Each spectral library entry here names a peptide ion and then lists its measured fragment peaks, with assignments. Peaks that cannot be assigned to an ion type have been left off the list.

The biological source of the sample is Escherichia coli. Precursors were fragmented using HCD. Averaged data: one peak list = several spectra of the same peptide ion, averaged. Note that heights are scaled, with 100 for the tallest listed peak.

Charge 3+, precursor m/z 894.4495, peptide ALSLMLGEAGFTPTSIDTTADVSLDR
120.08	31	F immonium
157.13	25	a2
158.09	7	y1-17
171.11	29	int. LG
175.12	77	y1
185.13	25	b2
249.12	7	int. FT
254.15	41	b3-18
272.16	32	b3
273.12	10	y2-17
290.15	15	y2
306.15	9	int. GFT
314.15	12	int. SLM-18
332.16	19	int. SLM
357.25	8	a4
367.23	33	b4-18
377.18	10	int. AGFT
385.24	17	b4
403.20	10	int. GFTP
403.23	11	y3
473.24	10	y4-17
488.29	9	a5
490.26	70	y4
498.27	36	b5-18
514.25	36	int. PTSID
516.29	34	b5
571.32	8	y5-18
589.33	100	y5
611.36	12	b6-18
629.37	13	b6
736.86	8	y14-18^2
745.87	19	y14^2
775.39	98	y7
787.39	10	y15-18^2
796.40	9	y15^2
797.42	9	b8-18
815.43	9	b8
868.46	9	b9-18
876.44	72	y8
886.46	11	b9
943.49	10	b10
959.48	9	y9-18
977.49	92	y9
1074.51	24	y10-18
1173.59	10	b12-18
1191.61	8	b12
1393.69	17	y13
1394.71	10	y13+i
1472.72	20	y14-18
1490.74	39	y14
1591.80	8	y15
P(correct): 0.99

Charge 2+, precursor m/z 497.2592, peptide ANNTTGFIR
74.06	19	T immonium
86.10	100	L/I immonium
87.06	38	N immonium
112.09	12	R-17 immonium
120.08	48	F immonium
141.07	53	int. TG-18
157.11	5	y1-18
158.09	30	a2
159.08	5	int. TG
168.08	8	b2-18
169.06	48	b2-17
175.12	98	y1
177.10	12	int. GF-28
186.09	60	b2
188.10	7	int. NT-28
198.09	6	int. NT-18
205.10	7	int. GF
216.10	10	int. NT
229.09	8	int. NN
233.16	8	int. FI-28
261.16	4	int. FI
271.18	22	y2-17
282.12	4	b3-18
283.10	11	b3-17
288.20	18	y2
300.13	5	b3
306.14	12	int. TGF
384.15	4	b4-17
396.21	5	y7-17^2
418.25	4	y3-17
435.27	12	y3
475.27	5	y4-17
492.29	68	y4
575.33	6	y5-18
593.34	58	y5
694.39	23	y6
791.41	8	y7-17
808.43	23	y7
P(correct): 0.99